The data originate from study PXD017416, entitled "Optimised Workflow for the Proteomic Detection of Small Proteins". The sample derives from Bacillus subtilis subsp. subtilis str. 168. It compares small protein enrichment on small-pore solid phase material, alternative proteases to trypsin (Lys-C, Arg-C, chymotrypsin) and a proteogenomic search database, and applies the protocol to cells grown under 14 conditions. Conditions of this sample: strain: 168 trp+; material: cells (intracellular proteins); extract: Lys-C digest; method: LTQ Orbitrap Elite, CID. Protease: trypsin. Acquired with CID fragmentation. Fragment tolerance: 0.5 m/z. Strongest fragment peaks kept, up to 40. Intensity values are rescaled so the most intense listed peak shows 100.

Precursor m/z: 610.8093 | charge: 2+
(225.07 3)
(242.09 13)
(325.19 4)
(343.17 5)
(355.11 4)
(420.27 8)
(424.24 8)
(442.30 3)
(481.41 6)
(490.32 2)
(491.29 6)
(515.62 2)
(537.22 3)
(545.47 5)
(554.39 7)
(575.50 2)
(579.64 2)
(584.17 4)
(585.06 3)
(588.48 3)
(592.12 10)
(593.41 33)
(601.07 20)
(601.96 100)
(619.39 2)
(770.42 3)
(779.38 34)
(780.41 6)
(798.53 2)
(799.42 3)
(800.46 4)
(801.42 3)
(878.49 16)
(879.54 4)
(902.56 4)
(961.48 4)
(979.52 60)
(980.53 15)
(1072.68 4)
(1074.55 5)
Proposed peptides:
#1 LQTVC(+57.02)QAC(+57.02)IK - 99%
Calculated monoisotopic mass: 1219.6053 Da
Bonds covered: 8 of 9
Taxon: Bacillus subtilis
Stretches of unproven order: C8-I9
Ion assignments:
ion	m/z
b2-NH3	225.07
b2	242.09
b3-H2O	325.19
b3	343.17
y3	420.27
b4-H2O	424.24
b4	442.30
y8^2+	490.32
y4	491.29
y9^2+	554.39
p-H2O^2+	601.96
y5	619.39
y6	779.38
y6 M+1	780.41
b7	801.42
y7	878.49
y7 M+1	879.54
y8	979.52
y8 M+1	980.53
b9	1074.55